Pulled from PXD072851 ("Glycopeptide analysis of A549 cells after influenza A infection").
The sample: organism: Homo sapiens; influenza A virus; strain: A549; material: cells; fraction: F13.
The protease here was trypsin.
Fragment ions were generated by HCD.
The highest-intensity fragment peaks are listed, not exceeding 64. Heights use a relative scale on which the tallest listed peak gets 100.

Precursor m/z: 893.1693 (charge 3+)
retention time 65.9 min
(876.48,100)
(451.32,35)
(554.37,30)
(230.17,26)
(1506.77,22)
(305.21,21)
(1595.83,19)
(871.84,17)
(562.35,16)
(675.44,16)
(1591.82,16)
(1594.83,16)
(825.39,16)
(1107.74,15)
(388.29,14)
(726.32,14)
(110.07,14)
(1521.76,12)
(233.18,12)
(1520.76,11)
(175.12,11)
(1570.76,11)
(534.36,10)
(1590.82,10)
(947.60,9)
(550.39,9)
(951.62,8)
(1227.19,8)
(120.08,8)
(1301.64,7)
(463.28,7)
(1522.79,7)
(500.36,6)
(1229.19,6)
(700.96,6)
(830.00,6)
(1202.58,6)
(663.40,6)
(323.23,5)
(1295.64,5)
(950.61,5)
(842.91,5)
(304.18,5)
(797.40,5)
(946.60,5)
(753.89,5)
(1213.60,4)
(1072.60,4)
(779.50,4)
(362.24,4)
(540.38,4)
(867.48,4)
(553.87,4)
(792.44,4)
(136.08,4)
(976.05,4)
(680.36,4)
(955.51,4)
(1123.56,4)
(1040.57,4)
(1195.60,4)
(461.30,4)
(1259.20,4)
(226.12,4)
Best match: (+304.21)-GTVIK(+304.21)PPVEEYEEM(+15.99)K(+304.21)
Confidence: high, 99%
Not ruled out: none
Elemental formula: C102[13C]21H200N20[15N]6O36S
Calculated monoisotopic mass: 2676.4866 Da
Mass error: -0.2 ppm
Share of listed intensity explained: 35%
Bond coverage: 10 of 14
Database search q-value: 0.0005
Organism: Homo sapiens
Precursor neutral mass: 2676.486 Da
Order not fixed by the main ion series: P6-V8, Y11-E12
Ions assigned:
(876.48,100) <?>
(451.32,35) <y1>
(554.37,30) <b5^2>
(230.17,26) <?>
(1506.77,22) <y10-CH4SO>
(305.21,21) <intact tag>
(1595.83,19) <?>
(871.84,17) <prec-CH4SO^3>
(562.35,16) <b3>
(675.44,16) <b4>
(1591.82,16) <?>
(1594.83,16) <?>
(825.39,16) <?>
(1107.74,15) <b5>
(388.29,14) <?>
(726.32,14) <?>
(110.07,14) <?>
(1521.76,12) <?>
(233.18,12) <?>
(1520.76,11) <?>
(175.12,11) <?>
(1570.76,11) <y10>
(534.36,10) <a3>
(1590.82,10) <?>
(947.60,9) <?>
(550.39,9) <?>
(951.62,8) <?>
(1227.19,8) <?>
(120.08,8) <?>
(1301.64,7) <?>
(463.28,7) <b2>
(1522.79,7) <?>
(500.36,6) <?>
(1229.19,6) <?>
(700.96,6) <b8^2>
(830.00,6) <b10^2>
(1202.58,6) <?>
(663.40,6) <y3-CH4SO>
(323.23,5) <?>
(1295.64,5) <?>
(950.61,5) <?>
(842.91,5) <?>
(304.18,5) <?>
(797.40,5) <?>
(946.60,5) <?>
(753.89,5) <?>
(1213.60,4) <?>
(1072.60,4) <?>
(779.50,4) <?>
(362.24,4) <b1>
(540.38,4) <?>
(867.48,4) <?>
(553.87,4) <?>
(792.44,4) <y4-CH4SO>
(136.08,4) <Y immonium>
(976.05,4) <b12^2>
(680.36,4) <?>
(955.51,4) <y5-CH4SO>
(1123.56,4) <?>
(1040.57,4) <b13^2>
(1195.60,4) <?>
(461.30,4) <?>
(1259.20,4) <?>
(226.12,4) <?>